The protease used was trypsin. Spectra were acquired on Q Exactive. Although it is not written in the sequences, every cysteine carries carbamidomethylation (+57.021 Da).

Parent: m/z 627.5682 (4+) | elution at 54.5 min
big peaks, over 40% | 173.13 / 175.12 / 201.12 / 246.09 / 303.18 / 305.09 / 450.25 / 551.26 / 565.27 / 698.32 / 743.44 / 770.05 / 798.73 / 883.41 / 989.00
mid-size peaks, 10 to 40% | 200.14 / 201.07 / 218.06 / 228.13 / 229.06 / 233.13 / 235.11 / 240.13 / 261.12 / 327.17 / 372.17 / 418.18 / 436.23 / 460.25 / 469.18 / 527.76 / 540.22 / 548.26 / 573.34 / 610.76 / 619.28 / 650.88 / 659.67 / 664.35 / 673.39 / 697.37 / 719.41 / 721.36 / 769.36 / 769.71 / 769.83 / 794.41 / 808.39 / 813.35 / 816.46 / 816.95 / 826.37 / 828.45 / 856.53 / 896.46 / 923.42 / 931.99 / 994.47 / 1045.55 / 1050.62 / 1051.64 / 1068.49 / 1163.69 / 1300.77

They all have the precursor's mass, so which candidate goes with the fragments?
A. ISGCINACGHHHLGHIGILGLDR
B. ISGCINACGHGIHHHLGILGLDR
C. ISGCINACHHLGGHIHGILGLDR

Result: A, ISGCINACGHHHLGHIGILGLDR.

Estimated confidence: 99%
Explained peaks:
a2	173.13
y1	175.12
IN-CO internal	200.14
b2	201.12
GC internal	218.06
IN internal	228.13
b3-H2O	240.13
SGC internal	305.09
b4	418.18
y4	460.25
y5	573.34
y12 2+	650.88
y18 3+	659.67
y19 3+	697.37
b7-H2O	698.32
y13 2+	719.41
y7	743.44
y21 3+	769.71
y21 3+ isotope	770.05
y22 3+	798.73
y15 2+	816.46
y15 2+ isotope	816.95
b15 2+	826.37
y8	856.53
y16 2+	896.46
y17 2+	931.99
y18 2+	989.00
y19 2+	1045.55
y10	1050.62
y11	1163.69